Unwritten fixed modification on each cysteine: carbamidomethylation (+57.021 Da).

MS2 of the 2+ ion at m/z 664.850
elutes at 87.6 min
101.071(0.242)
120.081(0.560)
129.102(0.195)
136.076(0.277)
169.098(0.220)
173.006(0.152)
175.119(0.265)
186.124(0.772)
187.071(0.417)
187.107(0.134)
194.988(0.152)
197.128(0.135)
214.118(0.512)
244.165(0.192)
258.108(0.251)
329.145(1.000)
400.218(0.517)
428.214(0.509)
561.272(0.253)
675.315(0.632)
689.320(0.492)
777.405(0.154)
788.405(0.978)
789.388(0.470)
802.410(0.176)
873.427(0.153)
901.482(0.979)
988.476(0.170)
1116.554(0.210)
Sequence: GGVDVILNGNSQR (near certain, 99%)
Molecular formula: C54H93N19O20 | Explained intensity: 60% | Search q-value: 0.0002 | Protein match: Heat shock protein belonging to the HSP70 family (HSP70_1, B8BQL0) | Residues: 21-33 | Observed mass: 1327.685 Da
Ion assignments:
101.071  immonium Q
175.119  y(1)
186.124  a(3)
214.118  b(3)
329.145  b(4)
400.218  a(5)
428.214  b(5)
561.272  y(5)
675.315  y(6)
788.405  y(7)
901.482  y(8)

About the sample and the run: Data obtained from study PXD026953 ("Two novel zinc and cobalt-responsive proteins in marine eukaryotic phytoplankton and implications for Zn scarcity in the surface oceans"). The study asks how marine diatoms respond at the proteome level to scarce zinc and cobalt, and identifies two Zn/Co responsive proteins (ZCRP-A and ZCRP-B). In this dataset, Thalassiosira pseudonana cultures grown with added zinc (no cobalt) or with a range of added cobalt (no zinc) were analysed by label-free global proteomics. Conditions of this sample: organism: Thalassiosira pseudonana; strain: CCMP1335; material: whole cells; treatment: zinc added (no cobalt); time: log phase; medium: EDTA-buffered trace metal seawater medium. Digestion was done with trypsin. Instrument of acquisition: Q Exactive.